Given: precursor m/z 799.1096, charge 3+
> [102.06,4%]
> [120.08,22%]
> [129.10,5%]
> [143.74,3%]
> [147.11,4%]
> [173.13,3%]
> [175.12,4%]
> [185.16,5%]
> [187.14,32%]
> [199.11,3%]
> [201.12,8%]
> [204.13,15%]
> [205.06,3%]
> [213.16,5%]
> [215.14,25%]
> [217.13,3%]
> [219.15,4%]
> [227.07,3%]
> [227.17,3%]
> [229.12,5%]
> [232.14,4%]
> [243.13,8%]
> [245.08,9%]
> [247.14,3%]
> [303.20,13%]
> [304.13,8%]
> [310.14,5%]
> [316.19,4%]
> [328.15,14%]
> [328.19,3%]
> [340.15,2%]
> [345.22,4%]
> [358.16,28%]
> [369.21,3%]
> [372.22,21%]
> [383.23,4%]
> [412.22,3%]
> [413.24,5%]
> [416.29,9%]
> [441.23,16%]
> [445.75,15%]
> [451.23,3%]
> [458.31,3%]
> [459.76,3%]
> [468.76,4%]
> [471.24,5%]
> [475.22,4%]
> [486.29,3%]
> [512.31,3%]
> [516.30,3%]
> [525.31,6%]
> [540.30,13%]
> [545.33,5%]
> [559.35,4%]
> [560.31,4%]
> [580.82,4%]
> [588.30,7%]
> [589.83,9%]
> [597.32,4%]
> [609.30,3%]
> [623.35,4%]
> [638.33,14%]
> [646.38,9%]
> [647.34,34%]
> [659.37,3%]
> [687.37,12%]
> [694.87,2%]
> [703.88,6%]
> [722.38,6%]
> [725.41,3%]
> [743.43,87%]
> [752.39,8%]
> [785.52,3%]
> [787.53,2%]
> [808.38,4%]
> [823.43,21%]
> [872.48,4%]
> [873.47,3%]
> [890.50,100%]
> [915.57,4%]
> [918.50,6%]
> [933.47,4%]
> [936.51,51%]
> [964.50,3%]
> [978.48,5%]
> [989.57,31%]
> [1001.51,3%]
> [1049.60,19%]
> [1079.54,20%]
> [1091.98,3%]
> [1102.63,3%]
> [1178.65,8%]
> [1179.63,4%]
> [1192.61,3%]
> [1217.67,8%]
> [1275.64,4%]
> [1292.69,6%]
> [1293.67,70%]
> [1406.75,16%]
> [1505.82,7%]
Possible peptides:
1) TLTAVHEAILEDLVFPTEIVGK, 99%
Theoretical neutral mass: 2394.3046 Da; Mass error: +1.0 ppm; Share of listed intensity explained: 84%; Measured neutral mass: 2394.307 Da
Peak assignments: [(102.06, "immonium E"), (120.08, "immonium F"), (129.10, "y1-H2O"), (147.11, "y1"), (185.16, "int. LV-CO"), (187.14, "a2"), (199.11, "int. PT"), (201.12, "int. DL-CO"), (204.13, "y2"), (213.16, "int. LV"), (215.14, "b2"), (219.15, "int. VF-CO"), (227.07, "int. ED-H2O"), (227.17, "int. IL"), (229.12, "int. DL"), (243.13, "int. LE"), (245.08, "int. ED"), (247.14, "int. VF"), (303.20, "y3"), (310.14, "int. PTE-H2O"), (316.19, "b3"), (328.15, "int. PTE"), (328.19, "int. DLV"), (340.15, "int. LED-H2O"), (358.16, "int. LED"), (369.21, "b4-H2O"), (372.22, "y7²⁺"), (412.22, "b8²⁺"), (416.29, "y4"), (441.23, "int. PTEI"), (445.75, "y8²⁺"), (451.23, "int. HEAI"), (459.76, "b9-H2O²⁺"), (468.76, "b9²⁺"), (471.24, "int. ILED"), (475.22, "int. FPTE"), (486.29, "b5"), (516.30, "b10-H2O²⁺"), (525.31, "b10²⁺"), (540.30, "int. PTEIV"), (545.33, "y5"), (580.82, "b11-H2O²⁺"), (589.83, "b11²⁺"), (597.32, "int. PTEIVG"), (623.35, "b6"), (638.33, "b12-H2O²⁺"), (646.38, "y6"), (647.34, "b12²⁺"), (694.87, "b13-H2O²⁺"), (703.88, "b13²⁺"), (725.41, "y7-H2O"), (743.43, "y7"), (752.39, "b7"), (823.43, "b8"), (872.48, "y8-H2O"), (873.47, "y8-NH3"), (890.50, "y8"), (918.50, "b9-H2O"), (936.51, "b9"), (989.57, "y9"), (1049.60, "b10"), (1217.67, "y11"), (1293.67, "b12"), (1406.75, "b13"), (1505.82, "b14")]

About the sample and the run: Organism: Marchantia polymorpha. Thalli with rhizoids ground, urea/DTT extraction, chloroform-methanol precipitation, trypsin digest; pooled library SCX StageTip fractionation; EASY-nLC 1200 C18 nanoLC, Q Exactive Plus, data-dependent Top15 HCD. The digestion used trypsin. Acquired on Q Exactive Plus with HCD.